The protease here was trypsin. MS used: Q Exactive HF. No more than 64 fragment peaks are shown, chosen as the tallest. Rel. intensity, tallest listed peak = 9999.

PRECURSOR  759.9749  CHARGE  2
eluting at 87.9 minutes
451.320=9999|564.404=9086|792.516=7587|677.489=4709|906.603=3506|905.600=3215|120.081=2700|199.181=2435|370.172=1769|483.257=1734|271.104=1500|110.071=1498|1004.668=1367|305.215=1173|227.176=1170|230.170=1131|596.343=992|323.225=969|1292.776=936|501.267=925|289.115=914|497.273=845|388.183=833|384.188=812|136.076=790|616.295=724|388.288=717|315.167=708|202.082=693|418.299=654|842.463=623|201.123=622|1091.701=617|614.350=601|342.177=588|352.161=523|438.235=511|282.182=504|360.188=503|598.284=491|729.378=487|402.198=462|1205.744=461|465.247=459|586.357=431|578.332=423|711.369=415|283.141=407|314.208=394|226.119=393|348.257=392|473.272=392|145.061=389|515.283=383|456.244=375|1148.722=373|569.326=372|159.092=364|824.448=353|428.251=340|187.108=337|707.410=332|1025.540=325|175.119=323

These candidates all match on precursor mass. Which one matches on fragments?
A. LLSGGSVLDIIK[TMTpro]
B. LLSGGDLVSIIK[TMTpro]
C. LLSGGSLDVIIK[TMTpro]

A

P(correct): 0.99
Fragment matches: y1 451.320; y2 564.404; y3 677.489; y4 792.516; y5 905.600; y6 1004.668; y7 1091.701; y8 1148.722; y9 1205.744; y10 1292.776; b2 227.176; b3 314.208; b5 428.251; b6 515.283; b7 614.350; b9 842.463; b6-H2O 497.273; b7-H2O 596.343; b9-H2O 824.448; a2 199.181; a7 586.357; int(SG) 145.061; int(SV) 187.108; int(LS) 201.123; int(SGG) 202.082; int(SGGS) 289.115; int(LSGG) 315.167; tag ion 305.215; y5 isotope 906.603